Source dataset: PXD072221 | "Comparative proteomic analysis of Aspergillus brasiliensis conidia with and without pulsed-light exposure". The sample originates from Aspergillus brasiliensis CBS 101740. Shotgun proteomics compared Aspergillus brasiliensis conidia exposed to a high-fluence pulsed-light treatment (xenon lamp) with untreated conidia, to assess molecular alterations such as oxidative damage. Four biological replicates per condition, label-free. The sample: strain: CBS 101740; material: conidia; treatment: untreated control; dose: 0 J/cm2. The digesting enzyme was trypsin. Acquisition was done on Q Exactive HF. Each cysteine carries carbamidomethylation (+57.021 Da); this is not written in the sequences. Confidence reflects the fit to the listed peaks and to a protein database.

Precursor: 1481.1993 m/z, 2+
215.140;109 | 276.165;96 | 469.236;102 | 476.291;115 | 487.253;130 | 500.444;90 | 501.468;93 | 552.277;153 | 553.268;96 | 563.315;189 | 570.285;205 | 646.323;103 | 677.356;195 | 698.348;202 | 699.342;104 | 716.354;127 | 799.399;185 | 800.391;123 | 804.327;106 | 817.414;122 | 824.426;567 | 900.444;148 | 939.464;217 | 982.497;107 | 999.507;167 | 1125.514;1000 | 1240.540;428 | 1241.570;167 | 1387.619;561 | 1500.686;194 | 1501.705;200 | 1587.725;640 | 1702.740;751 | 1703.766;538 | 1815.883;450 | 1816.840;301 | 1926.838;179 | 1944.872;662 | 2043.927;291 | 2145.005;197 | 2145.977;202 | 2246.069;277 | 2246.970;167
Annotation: 276.17 -> y2 +TR, 476.29 -> y4 +SI, 563.32 -> y5 +S, 677.36 -> y6 +N, 824.43 -> y7 +F, 939.46 -> y8 +D, 1125.51 -> y10 +GE, 1240.54 -> y11 +D, 1387.62 -> y12 +F, 1500.69 -> y13 +L, 1587.73 -> y14 +S, 1702.74 -> y15 +D, 1944.87 -> y17 +EI, 2043.93 -> y18 +V, 2145.01 -> y19 +T, 2246.07 -> y20 +T, 215.14 -> b2 +TL, 487.25 -> b5 +SNA, 716.35 -> b7 +TQ, 817.41 -> b8 +T, 1926.84 -> y17-H2O, 469.24 -> b5-H2O, 570.29 -> b6-H2O, 698.35 -> b7-H2O, 699.34 -> b7-NH3, 799.40 -> b8-H2O, 800.39 -> b8-NH3, 900.44 -> b9-H2O, 999.51 -> b10-H2O
First choice: TLSNATQTTVEIDSLFDGEDFNSSITR
How sure: 0.99
Mods: none
Elemental formula: C125H197N33O50
Theoretical neutral mass: 2960.3887 Da
Cleavages seen: 18 of 26
Protein: Endoplasmic reticulum chaperone BIP (ASPBRDRAFT_42852, A0A1L9UIM5)
Stretches of unproven order: T1-L2, S3-A5, T6-Q7, E11-I12, G18-E19, S24-I25, T26-R27